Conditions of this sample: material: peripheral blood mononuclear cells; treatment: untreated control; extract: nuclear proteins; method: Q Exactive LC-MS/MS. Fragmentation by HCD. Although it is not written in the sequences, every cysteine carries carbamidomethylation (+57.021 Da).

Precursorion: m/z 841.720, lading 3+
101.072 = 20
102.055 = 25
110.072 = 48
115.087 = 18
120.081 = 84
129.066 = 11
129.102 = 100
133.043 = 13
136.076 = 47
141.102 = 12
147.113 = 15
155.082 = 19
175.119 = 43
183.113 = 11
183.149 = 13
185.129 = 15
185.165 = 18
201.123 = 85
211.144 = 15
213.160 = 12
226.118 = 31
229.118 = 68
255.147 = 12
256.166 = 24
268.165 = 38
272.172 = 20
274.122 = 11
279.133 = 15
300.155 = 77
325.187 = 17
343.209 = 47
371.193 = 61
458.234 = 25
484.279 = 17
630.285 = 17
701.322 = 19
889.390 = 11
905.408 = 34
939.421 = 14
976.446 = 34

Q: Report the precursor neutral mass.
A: 2522.138 Da. Working: subtract the proton mass 1.00728 from the m/z, then multiply by 3.

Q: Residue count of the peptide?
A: Residue count: 25.

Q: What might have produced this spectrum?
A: DIAALVVDNGSGM[+15.9949]CKAGFAGDDAPR [0.90]

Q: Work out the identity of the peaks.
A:
y1 175.119
y2 272.172
y3 343.209
y4 458.234
y6 630.285
y7 701.322
y9 905.408
y10 976.446
b2 229.118
b3 300.155
b4 371.193
b5 484.279
y2-NH3 255.147
a2 201.123
internal AG-CO 101.072
internal AG 129.066
internal IA 185.129
internal LV-CO 185.165
internal LV 213.160
internal IAA 256.166
F immonium 120.081
C(cam) immonium 133.043

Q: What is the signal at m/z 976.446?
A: The annotation at m/z 976.446 is y10, which stands for the last 10 residues (AGFAGDDAPR), charge 1+.

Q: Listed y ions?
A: y1, y2, y3, y4, y6, y7, y9 and y10.

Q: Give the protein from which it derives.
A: Actin, cytoplasmic 1 (ACTB, P60709), residues 4 to 28.

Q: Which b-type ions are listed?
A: b2, b3, b4 and b5.